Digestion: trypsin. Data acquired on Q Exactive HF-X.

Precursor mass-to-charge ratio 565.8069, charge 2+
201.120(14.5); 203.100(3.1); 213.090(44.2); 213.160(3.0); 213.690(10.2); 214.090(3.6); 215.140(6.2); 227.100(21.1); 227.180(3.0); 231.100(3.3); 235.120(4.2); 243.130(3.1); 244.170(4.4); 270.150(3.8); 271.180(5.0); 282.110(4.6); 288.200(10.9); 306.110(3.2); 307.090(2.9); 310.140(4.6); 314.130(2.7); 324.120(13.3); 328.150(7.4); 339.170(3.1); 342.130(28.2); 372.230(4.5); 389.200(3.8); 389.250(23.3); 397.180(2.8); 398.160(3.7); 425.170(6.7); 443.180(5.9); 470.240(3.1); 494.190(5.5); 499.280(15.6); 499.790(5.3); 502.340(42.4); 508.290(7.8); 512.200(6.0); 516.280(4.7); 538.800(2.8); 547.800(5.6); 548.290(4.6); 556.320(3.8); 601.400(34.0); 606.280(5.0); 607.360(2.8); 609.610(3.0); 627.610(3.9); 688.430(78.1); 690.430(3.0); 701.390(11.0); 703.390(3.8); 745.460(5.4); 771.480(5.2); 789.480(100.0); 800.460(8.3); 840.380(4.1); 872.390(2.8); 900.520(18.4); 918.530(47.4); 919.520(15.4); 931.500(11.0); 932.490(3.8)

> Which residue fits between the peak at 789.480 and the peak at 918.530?
The difference is 129.050, which corresponds to glutamate (E), residue mass 129.043.

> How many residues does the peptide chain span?
10 residues long.

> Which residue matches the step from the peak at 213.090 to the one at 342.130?
The match is glutamate (E): gap 129.040, residue mass 129.043.

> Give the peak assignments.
[(288.200, "y_2"), (389.250, "y_3"), (502.340, "y_4"), (601.400, "y_5"), (688.430, "y_6"), (789.480, "y_7"), (918.530, "y_8"), (508.290, "y_9 2+"), (213.090, "b_2"), (342.130, "b_3"), (443.180, "b_4"), (271.180, "y_2-NH3"), (372.230, "y_3-NH3"), (771.480, "y_7-H2O"), (900.520, "y_8-H2O"), (499.280, "y_9-H2O 2+"), (324.120, "b_3-H2O"), (425.170, "b_4-H2O"), (512.200, "b_5-H2O"), (314.130, "a_3"), (213.160, "int. VL"), (215.140, "int. LT"), (227.100, "int. PE"), (310.140, "int. PET-H2O"), (328.150, "int. PET")]

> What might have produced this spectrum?
DPETSVLTLR [secure]

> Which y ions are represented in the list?
y2, y3, y4, y5, y6, y7, y8 and y9.